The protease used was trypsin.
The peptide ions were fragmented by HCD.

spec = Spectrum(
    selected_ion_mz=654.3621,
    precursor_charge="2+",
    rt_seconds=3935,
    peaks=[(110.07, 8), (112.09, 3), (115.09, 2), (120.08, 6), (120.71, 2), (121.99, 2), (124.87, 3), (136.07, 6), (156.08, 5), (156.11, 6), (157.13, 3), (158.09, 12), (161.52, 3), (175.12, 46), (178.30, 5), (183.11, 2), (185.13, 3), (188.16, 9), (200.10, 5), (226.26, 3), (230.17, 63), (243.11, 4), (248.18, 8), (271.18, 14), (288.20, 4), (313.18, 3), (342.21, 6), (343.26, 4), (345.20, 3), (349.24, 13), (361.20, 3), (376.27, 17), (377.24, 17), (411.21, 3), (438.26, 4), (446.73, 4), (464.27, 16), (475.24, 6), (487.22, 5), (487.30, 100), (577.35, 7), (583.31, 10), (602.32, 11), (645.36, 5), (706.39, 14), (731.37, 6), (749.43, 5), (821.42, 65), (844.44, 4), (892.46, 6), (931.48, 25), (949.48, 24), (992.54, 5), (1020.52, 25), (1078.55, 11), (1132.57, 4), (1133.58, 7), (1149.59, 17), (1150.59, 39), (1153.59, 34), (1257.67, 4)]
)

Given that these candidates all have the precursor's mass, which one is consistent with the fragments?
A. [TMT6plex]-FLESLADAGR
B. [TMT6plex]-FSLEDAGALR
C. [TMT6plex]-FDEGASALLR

It's B: [TMT6plex]-FSLEDAGALR. Matches among the b and y ions: 6 for A, 14 for B and 6 for C.

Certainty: 99%
Ion assignments: 112.09 is R-NH3 immonium | 120.08 is F immonium | 157.13 is int(AL-CO) | 158.09 is y1-NH3 | 175.12 is y1 | 185.13 is int(AL) | 200.10 is int(AGA) | 230.17 is whole tag | 271.18 is y2-NH3 | 288.20 is y2 | 342.21 is y3-NH3 | 349.24 is a1 | 377.24 is b1 | 464.27 is b2 | 487.30 is y5 | 577.35 is b3 | 602.32 is y6 | 645.36 is precursor-H2O(2+) | 706.39 is b4 | 731.37 is y7 | 821.42 is b5 | 892.46 is b6 | 931.48 is y9 | 949.48 is b7 | 1020.52 is b8